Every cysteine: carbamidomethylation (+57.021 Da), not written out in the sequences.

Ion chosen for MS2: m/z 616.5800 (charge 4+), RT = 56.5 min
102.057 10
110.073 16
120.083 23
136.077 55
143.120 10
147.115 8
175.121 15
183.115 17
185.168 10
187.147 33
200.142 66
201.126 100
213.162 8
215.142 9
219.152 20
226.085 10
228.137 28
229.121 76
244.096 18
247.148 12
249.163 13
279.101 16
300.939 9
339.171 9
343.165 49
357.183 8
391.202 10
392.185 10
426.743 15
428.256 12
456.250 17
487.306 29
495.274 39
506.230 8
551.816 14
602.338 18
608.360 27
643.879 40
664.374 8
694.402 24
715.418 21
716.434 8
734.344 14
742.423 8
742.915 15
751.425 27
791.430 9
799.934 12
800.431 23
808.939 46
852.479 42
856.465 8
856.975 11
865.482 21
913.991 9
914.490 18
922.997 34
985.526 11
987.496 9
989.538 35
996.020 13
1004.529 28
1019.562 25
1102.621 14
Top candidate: VENLYDIDNTALIHHIDQALR
Probability correct: 99%
PTMs: none
Molecular formula: C108H171N31O35
Calculated monoisotopic mass: 2462.2554 Da
Precursor mass error: +14.4 ppm
Backbone bonds with an ion: 17 of 20
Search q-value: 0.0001
Ions assigned:
102.057 10 E immonium
110.073 16 H immonium
120.083 23 unassigned
136.077 55 Y immonium
143.120 10 unassigned
147.115 8 unassigned
175.121 15 y1
183.115 17 unassigned
185.168 10 unassigned
187.147 33 unassigned
200.142 66 NL-CO internal
201.126 100 a2
213.162 8 unassigned
215.142 9 unassigned
219.152 20 unassigned
226.085 10 EN-H2O internal
228.137 28 NL internal
229.121 76 b2
244.096 18 EN internal
247.148 12 unassigned
249.163 13 unassigned
279.101 16 YD internal
300.939 9 unassigned
339.171 9 ENL-H2O internal
343.165 49 b3
357.183 8 ENL internal
391.202 10 NLY internal
392.185 10 LYD internal
426.743 15 y7++
428.256 12 a4
456.250 17 b4
487.306 29 y4
495.274 39 y8++
506.230 8 NLYD internal
551.816 14 y9++
602.338 18 y5
608.360 27 y10++
643.879 40 y11++
664.374 8 unassigned
694.402 24 y12++
715.418 21 y6
716.434 8 unassigned
734.344 14 b6
742.423 8 y13-H2O++
742.915 15 y13-NH3++
751.425 27 y13++
791.430 9 unassigned
799.934 12 y14-H2O++
800.431 23 y14-NH3++
808.939 46 y14++
852.479 42 y7
856.465 8 unassigned
856.975 11 y15-NH3++
865.482 21 y15++
913.991 9 y16-H2O++
914.490 18 y16-NH3++
922.997 34 y16++
985.526 11 unassigned
987.496 9 unassigned
989.538 35 y8
996.020 13 y17-NH3++
1004.529 28 y17++
1019.562 25 unassigned
1102.621 14 y9

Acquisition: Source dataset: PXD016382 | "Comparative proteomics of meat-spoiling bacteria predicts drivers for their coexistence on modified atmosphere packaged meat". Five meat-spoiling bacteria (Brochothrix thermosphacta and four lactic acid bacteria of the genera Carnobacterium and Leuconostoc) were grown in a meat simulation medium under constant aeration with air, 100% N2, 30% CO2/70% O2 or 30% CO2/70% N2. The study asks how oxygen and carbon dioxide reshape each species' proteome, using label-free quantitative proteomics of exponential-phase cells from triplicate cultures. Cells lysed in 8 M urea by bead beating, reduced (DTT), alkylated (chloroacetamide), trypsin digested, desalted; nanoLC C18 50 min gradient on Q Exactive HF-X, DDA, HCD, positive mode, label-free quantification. The sample: material: bacterial cells; medium: meat simulation medium; time: exponential growth phase. Proteolytic enzyme: trypsin. Recorded with HCD fragmentation (instrument: Q Exactive HF-X).